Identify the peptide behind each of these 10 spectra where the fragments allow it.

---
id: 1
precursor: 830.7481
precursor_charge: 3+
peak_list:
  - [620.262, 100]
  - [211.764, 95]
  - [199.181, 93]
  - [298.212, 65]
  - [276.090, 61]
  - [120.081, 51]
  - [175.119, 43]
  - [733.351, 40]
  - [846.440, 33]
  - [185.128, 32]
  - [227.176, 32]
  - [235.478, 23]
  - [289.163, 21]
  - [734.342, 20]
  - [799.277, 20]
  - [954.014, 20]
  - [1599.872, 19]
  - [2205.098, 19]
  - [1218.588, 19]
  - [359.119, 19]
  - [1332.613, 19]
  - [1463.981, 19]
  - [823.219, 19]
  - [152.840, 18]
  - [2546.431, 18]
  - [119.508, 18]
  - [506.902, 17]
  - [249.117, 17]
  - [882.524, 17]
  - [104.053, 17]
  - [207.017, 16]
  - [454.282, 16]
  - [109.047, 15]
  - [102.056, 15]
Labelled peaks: 102.056 [Imm-E] | 104.053 [Imm-M] | 175.119 [y1] | 185.128 [internal IA] | 199.181 [a2] | 227.176 [b2] | 289.163 [y2] | 298.212 [b3] | 359.119 [internal NDE] | 620.262 [y5] | 733.351 [y6] | 846.440 [y7] | 1332.613 [y11]
Match: LIAIDMDGTLLNDEQLISDENR at M+2, 90%
PTMs: none
Theoretical neutral mass: 2487.2163 Da
Taxon: Bacillus subtilis
Observed mass: 2489.222 Da (M+2 peak)

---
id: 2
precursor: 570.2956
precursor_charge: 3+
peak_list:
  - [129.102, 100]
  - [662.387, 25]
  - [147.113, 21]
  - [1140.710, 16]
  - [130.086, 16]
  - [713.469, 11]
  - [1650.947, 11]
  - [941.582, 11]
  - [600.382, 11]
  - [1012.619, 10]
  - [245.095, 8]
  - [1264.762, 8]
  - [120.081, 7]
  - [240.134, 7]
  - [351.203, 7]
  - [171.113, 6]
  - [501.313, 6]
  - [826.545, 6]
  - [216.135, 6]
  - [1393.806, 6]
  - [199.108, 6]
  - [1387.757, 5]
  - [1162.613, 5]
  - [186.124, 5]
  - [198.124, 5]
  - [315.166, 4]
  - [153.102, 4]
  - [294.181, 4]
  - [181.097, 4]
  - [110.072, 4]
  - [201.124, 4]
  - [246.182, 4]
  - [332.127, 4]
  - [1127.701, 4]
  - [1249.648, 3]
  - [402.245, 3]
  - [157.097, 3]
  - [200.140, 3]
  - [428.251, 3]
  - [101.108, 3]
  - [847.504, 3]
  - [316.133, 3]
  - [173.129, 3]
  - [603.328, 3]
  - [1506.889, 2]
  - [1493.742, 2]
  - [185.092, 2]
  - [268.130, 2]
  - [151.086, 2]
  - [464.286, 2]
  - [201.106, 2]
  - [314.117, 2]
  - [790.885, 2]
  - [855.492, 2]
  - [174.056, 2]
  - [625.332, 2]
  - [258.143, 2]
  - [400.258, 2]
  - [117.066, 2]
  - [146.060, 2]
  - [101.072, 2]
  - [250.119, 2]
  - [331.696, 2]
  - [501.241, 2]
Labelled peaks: 101.108 [a1] | 120.081 [Imm-F] | 129.102 [y1-H2O] | 130.086 [y1-NH3] | 147.113 [y1] | 157.097 [b3^2] | 198.124 [b2-H2O] | 199.108 [b2-NH3] | 216.135 [b2] | 294.181 [y2] | 314.117 [internal SPM(ox)-H2O] | 331.696 [y6^2] | 332.127 [internal SPM(ox)] | 351.203 [y3] | 464.286 [y4] | 625.332 [y11^2] | 662.387 [y6] | 790.885 [y14^2] | 847.504 [y8] | 1249.648 [y11] | 1493.742 [y13]
Match: KSPM(ox)SPW(diox)GKPTLGFK, 85%
PTMs: oxidation on M4 and dioxidation on W7
Theoretical neutral mass: 1707.8654 Da
Precursor mass error: -0.3 ppm
Taxon: Bacillus subtilis
Observed mass: 1707.865 Da

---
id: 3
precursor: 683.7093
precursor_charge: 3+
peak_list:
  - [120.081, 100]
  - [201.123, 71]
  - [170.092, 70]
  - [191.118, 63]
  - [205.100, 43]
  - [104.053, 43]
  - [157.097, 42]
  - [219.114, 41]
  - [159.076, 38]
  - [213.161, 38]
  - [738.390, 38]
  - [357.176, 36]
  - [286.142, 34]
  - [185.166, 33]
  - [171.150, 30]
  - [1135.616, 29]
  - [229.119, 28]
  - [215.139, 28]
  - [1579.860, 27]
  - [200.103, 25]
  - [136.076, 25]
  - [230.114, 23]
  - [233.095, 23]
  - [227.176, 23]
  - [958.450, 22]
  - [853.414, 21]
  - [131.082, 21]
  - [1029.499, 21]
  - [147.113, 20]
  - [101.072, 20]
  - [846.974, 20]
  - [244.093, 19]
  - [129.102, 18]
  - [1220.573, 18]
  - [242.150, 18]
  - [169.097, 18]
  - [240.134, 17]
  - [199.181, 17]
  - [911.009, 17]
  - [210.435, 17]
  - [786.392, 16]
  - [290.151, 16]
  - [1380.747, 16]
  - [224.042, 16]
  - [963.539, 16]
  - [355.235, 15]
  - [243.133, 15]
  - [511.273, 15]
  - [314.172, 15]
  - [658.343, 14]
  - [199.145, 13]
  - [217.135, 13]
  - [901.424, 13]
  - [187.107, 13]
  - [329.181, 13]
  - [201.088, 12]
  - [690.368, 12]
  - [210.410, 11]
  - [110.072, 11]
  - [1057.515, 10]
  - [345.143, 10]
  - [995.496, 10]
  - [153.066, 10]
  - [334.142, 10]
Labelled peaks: 120.081 [Imm-F] | 201.123 [a2] | 229.119 [b2] | 242.150 [internal LGA] | 286.142 [b3] | 329.181 [a4] | 334.142 [internal FEG] | 355.235 [internal LGAL] | 357.176 [b4] | 690.368 [y12^2] | 846.974 [y15^2] | 853.414 [y7] | 911.009 [y17^2] | 1579.860 [y14]
Match: DLGALTVGVVTR(me)PFTFEGR, 35%
Observed mass: 2048.106 Da

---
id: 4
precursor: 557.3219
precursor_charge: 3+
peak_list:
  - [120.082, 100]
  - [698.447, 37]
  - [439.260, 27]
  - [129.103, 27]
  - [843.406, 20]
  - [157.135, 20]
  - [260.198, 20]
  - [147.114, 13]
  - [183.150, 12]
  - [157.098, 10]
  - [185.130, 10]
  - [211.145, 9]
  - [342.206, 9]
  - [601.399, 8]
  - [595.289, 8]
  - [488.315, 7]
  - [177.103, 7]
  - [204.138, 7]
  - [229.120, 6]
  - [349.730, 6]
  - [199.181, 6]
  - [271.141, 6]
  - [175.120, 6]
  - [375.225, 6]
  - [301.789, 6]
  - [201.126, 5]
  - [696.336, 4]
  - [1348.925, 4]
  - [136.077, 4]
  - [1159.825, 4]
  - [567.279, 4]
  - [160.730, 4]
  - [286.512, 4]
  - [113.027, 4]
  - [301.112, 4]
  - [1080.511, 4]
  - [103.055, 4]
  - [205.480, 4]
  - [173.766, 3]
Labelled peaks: 120.082 [Imm-F] | 129.103 [y1-H2O] | 147.114 [y1] | 157.098 [internal GV] | 157.135 [a2] | 183.150 [internal PL-CO] | 185.130 [b2] | 201.126 [internal ID-CO] | 211.145 [internal PL] | 229.120 [internal ID] | 260.198 [y2] | 271.141 [internal NGV] | 342.206 [internal LID] | 349.730 [y6^2] | 375.225 [y3] | 439.260 [internal PLID] | 488.315 [y4] | 567.279 [b6-NH3] | 601.399 [y5] | 698.447 [y6]
Match: ALENGVLAGFPLIDIK, 90%
PTMs: none
Theoretical neutral mass: 1668.9451 Da
Precursor mass error: -0.7 ppm
Taxon: Bacillus subtilis
Observed mass: 1668.944 Da

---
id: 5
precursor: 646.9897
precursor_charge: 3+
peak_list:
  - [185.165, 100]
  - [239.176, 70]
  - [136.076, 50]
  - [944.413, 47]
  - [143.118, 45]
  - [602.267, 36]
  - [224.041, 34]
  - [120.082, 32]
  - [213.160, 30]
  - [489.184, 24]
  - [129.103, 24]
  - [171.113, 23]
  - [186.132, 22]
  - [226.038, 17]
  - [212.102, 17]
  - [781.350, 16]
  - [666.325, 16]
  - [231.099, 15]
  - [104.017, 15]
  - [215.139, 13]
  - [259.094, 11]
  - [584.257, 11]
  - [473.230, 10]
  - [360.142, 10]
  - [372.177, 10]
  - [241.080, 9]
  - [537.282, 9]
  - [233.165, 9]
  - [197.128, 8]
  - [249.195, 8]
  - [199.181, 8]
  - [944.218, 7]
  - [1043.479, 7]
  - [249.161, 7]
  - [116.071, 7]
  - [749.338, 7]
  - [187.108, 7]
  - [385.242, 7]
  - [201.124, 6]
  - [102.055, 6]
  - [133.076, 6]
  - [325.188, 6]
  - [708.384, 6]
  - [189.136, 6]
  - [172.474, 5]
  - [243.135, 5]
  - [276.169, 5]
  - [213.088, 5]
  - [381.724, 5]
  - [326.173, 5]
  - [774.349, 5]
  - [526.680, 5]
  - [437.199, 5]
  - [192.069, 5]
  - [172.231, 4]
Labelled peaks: 102.055 [Imm-E] | 120.082 [Imm-F] | 136.076 [Imm-Y] | 143.118 [a2] | 171.113 [b2] | 189.136 [y1] | 212.102 [internal GGP] | 537.282 [y4] | 666.325 [y5] | 781.350 [y6] | 944.413 [y7] | 1043.479 [y8]
Match: GIILSGGPNSVYDENSFR(me), 35%
Observed mass: 1937.947 Da

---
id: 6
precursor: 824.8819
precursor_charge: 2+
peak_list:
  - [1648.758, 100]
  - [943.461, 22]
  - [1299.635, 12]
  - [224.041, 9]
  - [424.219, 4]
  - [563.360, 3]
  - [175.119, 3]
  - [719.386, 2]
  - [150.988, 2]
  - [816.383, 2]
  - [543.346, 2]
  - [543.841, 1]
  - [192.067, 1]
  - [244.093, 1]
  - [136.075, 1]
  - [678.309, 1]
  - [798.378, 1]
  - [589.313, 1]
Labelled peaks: 136.075 [Imm-Y] | 175.119 [y1] | 244.093 [internal DGA] | 589.313 [y4] | 798.378 [y6-NH3] | 816.383 [precursor-NH3^2] | 943.461 [y8] | 1299.635 [y11] | 1648.758 [precursor]
Match: AYDQIDGAPEERER, 90%
PTMs: none
Theoretical neutral mass: 1647.7489 Da
Precursor mass error: +0.2 ppm
Taxon: Bacillus subtilis
Observed mass: 1647.749 Da

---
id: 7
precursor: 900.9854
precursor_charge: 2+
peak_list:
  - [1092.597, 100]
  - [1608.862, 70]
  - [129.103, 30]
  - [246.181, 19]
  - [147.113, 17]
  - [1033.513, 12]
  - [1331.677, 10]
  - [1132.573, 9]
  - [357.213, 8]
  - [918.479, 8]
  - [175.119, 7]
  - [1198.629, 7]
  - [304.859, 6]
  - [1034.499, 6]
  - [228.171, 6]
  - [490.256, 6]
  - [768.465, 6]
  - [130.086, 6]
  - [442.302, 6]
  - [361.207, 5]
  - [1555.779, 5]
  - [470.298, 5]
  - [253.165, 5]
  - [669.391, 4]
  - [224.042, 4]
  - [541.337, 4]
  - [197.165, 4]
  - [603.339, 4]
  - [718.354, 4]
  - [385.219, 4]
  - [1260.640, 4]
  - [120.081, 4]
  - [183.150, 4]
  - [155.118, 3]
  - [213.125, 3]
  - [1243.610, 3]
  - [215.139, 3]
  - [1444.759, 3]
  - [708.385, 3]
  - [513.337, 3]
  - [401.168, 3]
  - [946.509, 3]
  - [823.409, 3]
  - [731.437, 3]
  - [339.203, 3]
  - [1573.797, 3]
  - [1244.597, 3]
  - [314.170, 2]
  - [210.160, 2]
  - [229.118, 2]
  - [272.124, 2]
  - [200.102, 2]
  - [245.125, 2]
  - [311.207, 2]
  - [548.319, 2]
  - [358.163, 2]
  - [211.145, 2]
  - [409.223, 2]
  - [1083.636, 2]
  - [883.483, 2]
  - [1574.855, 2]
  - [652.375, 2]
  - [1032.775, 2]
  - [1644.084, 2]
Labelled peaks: 129.103 [y1-H2O] | 130.086 [y1-NH3] | 147.113 [y1] | 210.160 [b2-H2O] | 211.145 [b2-NH3] | 228.171 [b2] | 246.181 [y2] | 314.170 [internal EIA] | 339.203 [b3-H2O] | 357.213 [b3] | 358.163 [internal DIE] | 361.207 [y3] | 442.302 [a4] | 470.298 [b4] | 490.256 [y4] | 513.337 [a5] | 541.337 [b5] | 603.339 [y5] | 652.375 [b6-NH3] | 669.391 [b6] | 718.354 [y6] | 768.465 [b7] | 883.483 [b8] | 918.479 [y8] | 1033.513 [y9] | 1132.573 [y10] | 1198.629 [b11] | 1243.610 [y11-NH3] | 1260.640 [y11] | 1331.677 [y12] | 1444.759 [y13] | 1555.779 [b14] | 1573.797 [y14]
Match: KVEIAQVN(deam)TVDIEDVK, 99%
PTMs: deamidation on N8
Theoretical neutral mass: 1799.9517 Da
Precursor mass error: +2.5 ppm
Taxon: Bacillus subtilis
Observed mass: 1799.956 Da

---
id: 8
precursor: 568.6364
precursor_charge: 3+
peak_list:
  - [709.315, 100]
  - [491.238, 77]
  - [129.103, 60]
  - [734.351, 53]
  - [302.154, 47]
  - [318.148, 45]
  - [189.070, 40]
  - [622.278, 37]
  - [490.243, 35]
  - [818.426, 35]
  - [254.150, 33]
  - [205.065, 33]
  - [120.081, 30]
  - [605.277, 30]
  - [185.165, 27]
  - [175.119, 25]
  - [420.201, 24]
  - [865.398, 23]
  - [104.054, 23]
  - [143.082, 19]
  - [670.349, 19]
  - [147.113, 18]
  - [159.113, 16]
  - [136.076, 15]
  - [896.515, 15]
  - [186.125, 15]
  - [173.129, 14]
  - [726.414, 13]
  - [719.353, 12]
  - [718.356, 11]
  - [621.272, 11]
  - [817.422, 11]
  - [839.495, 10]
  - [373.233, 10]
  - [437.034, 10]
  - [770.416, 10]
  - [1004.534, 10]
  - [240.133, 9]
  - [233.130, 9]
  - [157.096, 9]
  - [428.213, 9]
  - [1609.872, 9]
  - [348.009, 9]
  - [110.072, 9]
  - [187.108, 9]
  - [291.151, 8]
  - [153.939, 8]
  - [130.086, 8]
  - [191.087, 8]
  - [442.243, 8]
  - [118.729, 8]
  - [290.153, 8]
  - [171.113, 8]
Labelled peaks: 104.054 [Imm-M] | 175.119 [y1] | 186.125 [b2] | 318.148 [internal VSM] | 420.201 [y3] | 491.238 [y4] | 622.278 [y5] | 709.315 [y6] | 726.414 [b8] | 839.495 [b9] | 865.398 [y8] | 896.515 [b10]
Match: GKLGAN[+0.9840]AILGVSMAC[+71.0371]AR, 80%
Observed mass: 1702.887 Da

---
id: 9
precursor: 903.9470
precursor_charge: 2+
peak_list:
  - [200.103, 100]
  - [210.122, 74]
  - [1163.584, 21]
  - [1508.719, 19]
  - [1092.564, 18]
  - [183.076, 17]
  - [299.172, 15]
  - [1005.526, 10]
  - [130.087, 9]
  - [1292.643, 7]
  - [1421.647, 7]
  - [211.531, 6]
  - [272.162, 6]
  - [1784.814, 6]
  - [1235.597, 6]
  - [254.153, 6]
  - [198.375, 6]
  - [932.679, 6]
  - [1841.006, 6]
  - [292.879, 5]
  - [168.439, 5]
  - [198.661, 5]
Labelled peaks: 130.087 [y1-NH3] | 183.076 [b2-NH3] | 200.103 [b2] | 299.172 [b3] | 1005.526 [y9] | 1092.564 [y10] | 1163.584 [y11] | 1292.643 [y12] | 1508.719 [y14]
Match: AQVSEEASTPQGFNTLK, 90%
PTMs: none
Theoretical neutral mass: 1805.8796 Da
Precursor mass error: -0.1 ppm
Taxon: Bacillus subtilis
Observed mass: 1805.879 Da

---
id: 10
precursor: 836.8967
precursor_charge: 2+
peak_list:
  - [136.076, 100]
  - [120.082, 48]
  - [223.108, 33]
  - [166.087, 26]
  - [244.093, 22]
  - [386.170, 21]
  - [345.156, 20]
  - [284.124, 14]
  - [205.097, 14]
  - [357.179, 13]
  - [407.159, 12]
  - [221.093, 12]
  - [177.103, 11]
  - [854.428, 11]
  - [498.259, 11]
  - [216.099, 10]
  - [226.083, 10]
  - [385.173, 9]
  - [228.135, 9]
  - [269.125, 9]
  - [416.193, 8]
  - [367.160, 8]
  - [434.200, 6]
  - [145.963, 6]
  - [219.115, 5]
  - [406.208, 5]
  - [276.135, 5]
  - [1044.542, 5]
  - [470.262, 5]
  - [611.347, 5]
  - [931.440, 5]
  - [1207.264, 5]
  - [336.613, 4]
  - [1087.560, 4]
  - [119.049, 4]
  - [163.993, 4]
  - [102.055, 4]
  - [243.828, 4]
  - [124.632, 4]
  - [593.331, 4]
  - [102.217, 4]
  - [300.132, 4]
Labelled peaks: 102.055 [Imm-E] | 120.082 [Imm-F] | 136.076 [Imm-Y] | 166.087 [y1] | 177.103 [a2] | 205.097 [b2] | 216.099 [internal GAS] | 221.093 [internal YG] | 223.108 [y2] | 226.083 [internal NE-H2O] | 228.135 [internal IN] | 244.093 [internal NE] | 276.135 [b3] | 284.124 [internal PGE] | 345.156 [b4-H2O] | 357.179 [internal INE] | 385.173 [internal PGET] | 386.170 [y3] | 406.208 [a5] | 407.159 [internal NEY] | 416.193 [b5-H2O] | 434.200 [b5] | 470.262 [internal IINE] | 498.259 [internal PGETI] | 931.440 [b10] | 1044.542 [b11]
Match: FGASAPGETIINEYGF, 99%
PTMs: none
Theoretical neutral mass: 1671.7781 Da
Precursor mass error: +0.5 ppm
Taxon: Bacillus subtilis
Observed mass: 1671.779 Da

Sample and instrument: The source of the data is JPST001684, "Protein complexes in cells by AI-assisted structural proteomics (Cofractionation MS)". Sample source (organism): Bacillus subtilis subsp. subtilis str. 168. Proteolysis was carried out with trypsin. The instrument in this experiment was Q Exactive.